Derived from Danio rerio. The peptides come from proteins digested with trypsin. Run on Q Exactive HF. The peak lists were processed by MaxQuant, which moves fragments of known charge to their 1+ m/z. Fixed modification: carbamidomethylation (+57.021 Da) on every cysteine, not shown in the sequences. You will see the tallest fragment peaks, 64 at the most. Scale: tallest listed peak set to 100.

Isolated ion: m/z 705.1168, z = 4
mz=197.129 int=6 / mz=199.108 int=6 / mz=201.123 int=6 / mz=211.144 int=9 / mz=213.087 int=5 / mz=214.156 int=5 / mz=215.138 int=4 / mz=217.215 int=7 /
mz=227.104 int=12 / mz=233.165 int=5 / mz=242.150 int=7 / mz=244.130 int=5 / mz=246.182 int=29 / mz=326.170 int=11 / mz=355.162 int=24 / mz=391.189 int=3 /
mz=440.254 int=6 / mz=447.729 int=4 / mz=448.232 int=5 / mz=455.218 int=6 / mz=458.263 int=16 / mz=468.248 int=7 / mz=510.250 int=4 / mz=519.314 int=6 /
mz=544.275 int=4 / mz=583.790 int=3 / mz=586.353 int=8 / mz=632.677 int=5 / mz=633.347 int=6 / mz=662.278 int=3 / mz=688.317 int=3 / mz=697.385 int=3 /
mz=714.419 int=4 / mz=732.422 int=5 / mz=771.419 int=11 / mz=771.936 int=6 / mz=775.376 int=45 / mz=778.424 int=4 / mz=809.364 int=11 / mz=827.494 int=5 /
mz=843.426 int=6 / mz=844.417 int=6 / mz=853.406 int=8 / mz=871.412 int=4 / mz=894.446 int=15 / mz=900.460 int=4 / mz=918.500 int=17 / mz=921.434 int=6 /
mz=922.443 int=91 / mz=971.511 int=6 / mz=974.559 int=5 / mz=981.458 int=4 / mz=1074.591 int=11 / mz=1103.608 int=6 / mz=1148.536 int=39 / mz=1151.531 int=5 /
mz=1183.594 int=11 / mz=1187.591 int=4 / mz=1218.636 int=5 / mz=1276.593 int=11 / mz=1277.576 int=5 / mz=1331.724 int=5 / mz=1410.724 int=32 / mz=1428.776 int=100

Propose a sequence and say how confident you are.
1. INDRFEFPEQLPLDEFLQKPDVK	0.99

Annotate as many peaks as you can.
199.108 is internal PE-CO; 211.144 is internal LP; 213.087 is internal PD; 214.156 is internal QL-CO; 227.104 is internal PE; 242.150 is internal QL; 246.182 is y2; 326.170 is internal PLD; 355.162 is internal PEQ; 440.254 is y4-H2O; 458.263 is y4; 468.248 is internal PEQL; 510.250 is b8(2+); 586.353 is y5; 632.677 is y16(3+); 697.385 is y6-NH3; 714.419 is y6; 771.419 is y13(2+); 775.376 is b6; 827.494 is y7; 894.446 is a7; 922.443 is b7; 974.559 is y8; 1103.608 is y9; 1148.536 is b9; 1218.636 is y10; 1276.593 is b10; 1331.724 is y11; 1428.776 is y12

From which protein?
Ubiquitin carboxyl-terminal hydrolase 7 (usp7, A0A8M3B8A7), residues 442 to 464.

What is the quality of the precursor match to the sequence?
Theory gives m/z 705.1169; the error is then -0.1 ppm.

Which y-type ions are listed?
y2, y4, y5, y6, y7, y8, y9, y10, y11, y12, y13 and y16.

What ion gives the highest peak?
The peak at m/z 1428.776 belongs to y12, i.e. the last 12 residues (PLDEFLQKPDVK), charge 1+.